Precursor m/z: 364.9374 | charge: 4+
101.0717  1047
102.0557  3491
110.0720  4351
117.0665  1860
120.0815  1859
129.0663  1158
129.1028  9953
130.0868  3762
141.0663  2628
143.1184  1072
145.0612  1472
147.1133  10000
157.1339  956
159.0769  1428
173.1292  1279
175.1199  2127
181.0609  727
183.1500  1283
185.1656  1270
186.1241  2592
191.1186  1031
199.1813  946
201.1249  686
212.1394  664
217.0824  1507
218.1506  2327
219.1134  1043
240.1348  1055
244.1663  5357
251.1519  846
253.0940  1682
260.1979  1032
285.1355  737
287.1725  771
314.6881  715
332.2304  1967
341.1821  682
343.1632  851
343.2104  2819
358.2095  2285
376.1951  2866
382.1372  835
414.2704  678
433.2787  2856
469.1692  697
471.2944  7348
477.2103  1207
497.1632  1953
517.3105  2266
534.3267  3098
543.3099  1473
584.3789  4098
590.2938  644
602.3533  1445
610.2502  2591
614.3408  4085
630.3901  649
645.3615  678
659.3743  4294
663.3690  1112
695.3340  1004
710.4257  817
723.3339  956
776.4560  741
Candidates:
- ADEDHLLETTGKK	firm, 99%
Modified residues: none | Theoretical neutral mass: 1455.7205 Da | Precursor mass error: -0.0 ppm | Cleavages seen: 6 of 12 | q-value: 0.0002 | From protein: Ketol-acid reductoisomerase (NADP(+)) (ilvC, A0ABY3YYL1) | Residues: 308-320 | Species: Streptomyces rimosus
Fragment matches:
- y1, 147.1133
- y1-H2O, 129.1028
- imm. H, 110.0720
- y1-NH3, 130.0868
- imm. E, 102.0557
- y5, 534.3267
- y4, 433.2787
- y3, 332.2304
- internal DEDH, 497.1632
- a2, 159.0769
- y6, 663.3690
- internal EDH, 382.1372
- internal TGK, 287.1725
- y7, 776.4560
- y6-H2O, 645.3615

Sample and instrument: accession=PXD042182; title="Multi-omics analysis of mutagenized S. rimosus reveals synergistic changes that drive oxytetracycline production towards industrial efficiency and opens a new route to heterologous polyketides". The sample was taken from Streptomyces rimosus subsp. rimosus. Sample details: material: cells. Peptides were generated by digestion with trypsin. The instrument was Q Exactive HF. Charge deconvolution was applied to those fragments whose charge was readable.